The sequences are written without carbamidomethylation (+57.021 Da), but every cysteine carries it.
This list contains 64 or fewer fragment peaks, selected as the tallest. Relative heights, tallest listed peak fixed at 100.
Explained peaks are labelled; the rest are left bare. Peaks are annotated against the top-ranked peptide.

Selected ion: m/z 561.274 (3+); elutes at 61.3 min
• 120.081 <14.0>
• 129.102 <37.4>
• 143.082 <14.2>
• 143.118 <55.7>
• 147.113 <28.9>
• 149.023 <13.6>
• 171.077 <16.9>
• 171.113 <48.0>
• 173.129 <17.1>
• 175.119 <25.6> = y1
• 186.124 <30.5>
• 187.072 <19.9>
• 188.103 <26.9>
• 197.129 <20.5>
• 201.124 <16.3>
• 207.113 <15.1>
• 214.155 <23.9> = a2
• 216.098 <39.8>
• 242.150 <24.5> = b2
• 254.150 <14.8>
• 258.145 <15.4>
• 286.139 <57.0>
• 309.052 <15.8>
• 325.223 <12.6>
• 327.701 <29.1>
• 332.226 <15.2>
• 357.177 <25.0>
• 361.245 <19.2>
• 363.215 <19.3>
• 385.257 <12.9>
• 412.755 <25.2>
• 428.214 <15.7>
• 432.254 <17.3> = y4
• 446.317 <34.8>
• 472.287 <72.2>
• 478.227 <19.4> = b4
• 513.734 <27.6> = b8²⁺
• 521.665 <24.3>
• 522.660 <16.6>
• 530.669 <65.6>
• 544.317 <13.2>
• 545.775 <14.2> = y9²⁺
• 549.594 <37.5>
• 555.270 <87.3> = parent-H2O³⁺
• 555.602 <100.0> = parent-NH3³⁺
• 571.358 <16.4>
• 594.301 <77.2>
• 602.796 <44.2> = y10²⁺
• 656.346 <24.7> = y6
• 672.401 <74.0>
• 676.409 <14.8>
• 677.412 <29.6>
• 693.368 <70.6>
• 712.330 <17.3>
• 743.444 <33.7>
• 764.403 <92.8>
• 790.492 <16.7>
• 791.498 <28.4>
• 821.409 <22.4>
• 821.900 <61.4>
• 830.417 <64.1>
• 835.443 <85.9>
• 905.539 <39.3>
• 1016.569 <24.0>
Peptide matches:
- QLVDNYRDSHLGSR plus a sodium ion in place of a proton (+21.982 Da), site not determined, 0.40
- other, 0.60
Observed mass: 1680.800 Da

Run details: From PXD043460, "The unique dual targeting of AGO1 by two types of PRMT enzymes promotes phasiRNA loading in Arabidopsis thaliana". Species: Arabidopsis thaliana. The study examines arginine methylation of the Arabidopsis silencing effector AGO1 and the PRMT enzymes responsible. An AGO1 protein band excised from SDS-PAGE was digested and analysed by LC-MS/MS to map symmetric and asymmetric arginine dimethylation sites. Protease used: trypsin. MS/MS acquired on Q Exactive.